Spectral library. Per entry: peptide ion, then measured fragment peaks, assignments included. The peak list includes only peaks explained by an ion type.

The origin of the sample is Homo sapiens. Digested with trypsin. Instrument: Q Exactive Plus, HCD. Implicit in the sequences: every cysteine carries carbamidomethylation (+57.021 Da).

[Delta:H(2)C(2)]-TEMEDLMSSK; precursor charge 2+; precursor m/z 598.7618
129.102 <15>[y1-H2O]  130.086 <5>[y1-NH3]  147.113 <16>[y1]
229.119 <75>[a2]  234.145 <12>[y2]  257.113 <78>[b2]
321.178 <29>[y3]  358.162 <4>[int EDL]  376.118 <7>[int MED]
388.158 <7>[b3]  452.216 <18>[y4]  489.201 <5>[int MEDL]
565.302 <16>[y5]  632.225 <13>[b5]  680.329 <32>[y6]
791.358 <9>[y7-H2O]  809.370 <45>[y7]  940.411 <100>[y8]
1051.447 <5>[y9-H2O]  1069.459 <11>[y9]
How sure: fairly high